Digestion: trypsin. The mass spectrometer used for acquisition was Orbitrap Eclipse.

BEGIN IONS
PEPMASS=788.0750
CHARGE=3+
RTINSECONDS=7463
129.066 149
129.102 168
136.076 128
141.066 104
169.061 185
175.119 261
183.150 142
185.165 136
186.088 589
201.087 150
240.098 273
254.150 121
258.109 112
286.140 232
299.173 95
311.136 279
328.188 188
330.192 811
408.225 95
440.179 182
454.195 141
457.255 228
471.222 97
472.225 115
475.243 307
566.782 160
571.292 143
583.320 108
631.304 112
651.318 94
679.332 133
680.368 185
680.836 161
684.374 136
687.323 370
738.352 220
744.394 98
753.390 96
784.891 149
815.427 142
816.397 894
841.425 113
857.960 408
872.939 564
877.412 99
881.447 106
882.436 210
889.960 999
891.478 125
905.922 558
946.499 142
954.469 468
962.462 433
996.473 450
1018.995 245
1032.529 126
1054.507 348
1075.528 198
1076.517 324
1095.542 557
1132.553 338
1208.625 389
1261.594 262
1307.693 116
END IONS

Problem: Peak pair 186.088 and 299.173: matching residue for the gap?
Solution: They sit 113.085 apart, and that matches leucine or isoleucine (L/I) (residue mass 113.084).

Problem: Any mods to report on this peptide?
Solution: Yes: oxidation on M11.

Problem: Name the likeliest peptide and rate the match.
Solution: ANIGDLPLGGM(+15.99)VIVNSDEFTKR (99%)

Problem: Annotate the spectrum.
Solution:
y1: 175.119
y5: 680.368
y7: 882.436
y8: 996.473
y9: 1095.542
y10: 1208.625
y11: 1307.693
y14^2: 784.891
y15^2: 841.425
y16^2: 889.960
y17^2: 946.499
y19^2: 1032.529
b2: 186.088
b3: 299.173
b5: 471.222
y16-CH4SO^2: 857.960
y16-NH3^2: 881.447
b2-NH3: 169.061
b5-NH3: 454.195
internal IGD: 286.140
internal PLGGM(+15.99): 472.225
internal PLGGM(+15.99)V: 571.292